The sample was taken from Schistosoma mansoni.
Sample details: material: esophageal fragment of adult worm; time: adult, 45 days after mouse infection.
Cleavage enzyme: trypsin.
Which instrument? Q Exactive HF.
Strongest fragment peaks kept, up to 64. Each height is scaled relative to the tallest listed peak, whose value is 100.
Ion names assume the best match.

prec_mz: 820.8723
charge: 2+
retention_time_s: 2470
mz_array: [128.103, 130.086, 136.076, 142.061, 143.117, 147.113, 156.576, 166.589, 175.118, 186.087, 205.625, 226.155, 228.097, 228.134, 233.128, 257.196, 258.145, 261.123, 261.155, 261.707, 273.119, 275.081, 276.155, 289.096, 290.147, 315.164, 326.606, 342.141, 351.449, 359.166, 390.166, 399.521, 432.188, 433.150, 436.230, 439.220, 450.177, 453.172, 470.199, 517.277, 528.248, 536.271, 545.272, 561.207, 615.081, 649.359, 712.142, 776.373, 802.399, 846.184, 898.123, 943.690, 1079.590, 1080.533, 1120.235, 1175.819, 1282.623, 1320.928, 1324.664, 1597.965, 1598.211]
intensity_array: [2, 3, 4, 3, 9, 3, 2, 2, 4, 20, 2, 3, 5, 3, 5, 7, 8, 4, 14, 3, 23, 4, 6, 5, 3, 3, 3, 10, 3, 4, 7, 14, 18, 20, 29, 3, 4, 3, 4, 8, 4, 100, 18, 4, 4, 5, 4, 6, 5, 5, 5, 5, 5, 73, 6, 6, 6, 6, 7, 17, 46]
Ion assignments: y4 = 536.271, y9 = 1080.533, b2 = 273.119, b3 = 433.150, PGYNI internal = 545.272, PGYN internal = 432.188, y2-H2O = 258.145, PYE internal = 390.166, y2 = 276.155, C(cam)Q internal = 289.096, PY-CO internal = 233.128, y5 = 649.359, immonium Y = 136.076, PY internal = 261.123, b4 = 561.207, NC(cam) internal = 275.081, y3 = 439.220, NI internal = 228.134, y1-NH3 = 130.086, y1 = 147.113
Proposed peptides:
#1 (cam)-TNC(cam)QPGYNIPYEK (leaning)